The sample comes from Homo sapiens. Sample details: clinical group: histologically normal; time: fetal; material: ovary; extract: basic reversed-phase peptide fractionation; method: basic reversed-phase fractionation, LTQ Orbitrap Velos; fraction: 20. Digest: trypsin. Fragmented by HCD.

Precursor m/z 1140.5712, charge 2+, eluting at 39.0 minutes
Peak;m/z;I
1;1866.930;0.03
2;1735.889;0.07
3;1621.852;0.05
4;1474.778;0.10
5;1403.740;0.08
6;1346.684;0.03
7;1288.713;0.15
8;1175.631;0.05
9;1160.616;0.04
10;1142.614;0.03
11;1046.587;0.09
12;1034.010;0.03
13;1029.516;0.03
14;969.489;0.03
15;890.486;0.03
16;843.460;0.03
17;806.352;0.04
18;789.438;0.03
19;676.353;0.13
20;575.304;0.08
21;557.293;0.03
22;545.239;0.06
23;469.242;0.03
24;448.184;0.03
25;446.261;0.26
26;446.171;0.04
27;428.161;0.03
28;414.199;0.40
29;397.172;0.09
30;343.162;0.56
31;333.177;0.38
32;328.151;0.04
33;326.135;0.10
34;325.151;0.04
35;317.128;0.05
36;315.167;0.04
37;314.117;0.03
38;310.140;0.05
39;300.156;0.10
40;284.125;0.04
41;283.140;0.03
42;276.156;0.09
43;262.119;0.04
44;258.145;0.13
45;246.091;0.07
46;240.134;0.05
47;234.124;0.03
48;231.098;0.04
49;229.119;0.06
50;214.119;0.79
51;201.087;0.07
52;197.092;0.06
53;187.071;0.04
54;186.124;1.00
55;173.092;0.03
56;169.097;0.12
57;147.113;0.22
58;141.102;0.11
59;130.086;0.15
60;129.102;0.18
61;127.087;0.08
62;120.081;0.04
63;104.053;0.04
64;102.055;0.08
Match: NVEAMNFADIERTITELGEK
Estimated confidence: 99%
PTMs: none
Mass error: +7.7 ppm
Explained intensity: 89%
Backbone bonds with an ion: 18 of 19
From protein: Dihydrolipoyllysine-residue succinyltransferase component of 2-oxoglutarate dehydrogenase complex, mitochondrial (DLST, P36957)
Protein positions: 334-353
Organism: Homo sapiens
Residues the ladder does not order: N1-V2
Assignments: a_2 = 186.12, b_2 = 214.12, b_3 = 343.16, b_4 = 414.20, y_3 = 333.18, y_4 = 446.26, y_1 = 147.11, y_1-H2O = 129.10, y_1-NH3 = 130.09, y_11 = 1288.71, y_2-H2O = 258.15, y_6 = 676.35, y_13 = 1474.78, int VEA = 300.16, b_3-NH3 = 326.14, b_4-NH3 = 397.17, y_9 = 1046.59, y_2 = 276.16, imm. E = 102.06, y_5 = 575.30, y_12 = 1403.74, int EA = 201.09, int MN = 246.09, y_15 = 1735.89, b_5 = 545.24, b_2-NH3 = 197.09, int VE = 229.12, y_10 = 1175.63, int AMN = 317.13, y_14 = 1621.85, int EAMN = 446.17, imm. M = 104.05, imm. F = 120.08, a_3 = 315.17, b_3-H2O = 325.15, b_7 = 806.35, int TE = 231.10, int AD = 187.07, int NF = 262.12, y_17++ = 969.49, int EA-CO = 173.09, y_8 = 890.49, int NF-CO = 234.12, y_5-H2O = 557.29, y_18++ = 1034.01, y_16 = 1866.93, y_7 = 789.44, int NFAD = 448.18